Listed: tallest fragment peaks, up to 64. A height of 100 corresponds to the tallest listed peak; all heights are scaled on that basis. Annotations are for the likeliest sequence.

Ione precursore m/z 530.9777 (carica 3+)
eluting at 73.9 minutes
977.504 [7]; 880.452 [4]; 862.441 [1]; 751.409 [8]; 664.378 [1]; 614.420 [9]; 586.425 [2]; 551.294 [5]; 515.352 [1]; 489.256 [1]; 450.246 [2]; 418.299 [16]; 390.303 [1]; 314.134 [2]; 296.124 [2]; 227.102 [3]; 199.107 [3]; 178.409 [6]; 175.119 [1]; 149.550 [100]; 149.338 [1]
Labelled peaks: 418.299 is b1 | 614.420 is b3 | 751.409 is y7 | 977.504 is y9 | 551.294 is y5 | 880.452 is y8 | 586.425 is a3 | 296.124 is internal PES-H2O | 450.246 is y4 | 314.134 is internal PES | 515.352 is b2 | 489.256 is y9++ | 664.378 is y6 | 390.303 is a1 | 862.441 is y8-H2O | 175.119 is y1
Best candidate: [TMTpro]-LPVPESITGFAR
Certainty: firm, 99%
Chemical formula: C67[13C]7H120N16[15N]2O20
Monoisotopic mass: 1589.9102 Da
Explained intensity: 36%
Cleavages seen: 9 of 11
Source protein: CDGSH iron-sulfur domain-containing protein 2 (CISD2, Q8N5K1)
Residues whose order the peaks leave open: G9-A11

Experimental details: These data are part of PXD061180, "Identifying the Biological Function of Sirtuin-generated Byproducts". This one is from Homo sapiens. HCT116 NP-40 lysates treated 30 min with 1 mM metabolite or water, heated 48-58 °C, soluble fraction pooled, SP3 trypsin/LysC digestion, TMTpro labelling, basic RP fractionation (12 fractions), nanoLC-MS/MS on Orbitrap Fusion Lumos, HCD MS2. Sample conditions: strain: HCT116; material: cell lysate; extract: soluble fraction after 48-58 °C heat gradient; multiplexed treatments: water control, O-acetyl-ADP-ribose, ADP-ribose, nicotinamide, NAD, AMP (1 mM each). For digestion, trypsin was used. Fragment spectra were generated by HCD and measured on Orbitrap Fusion Lumos.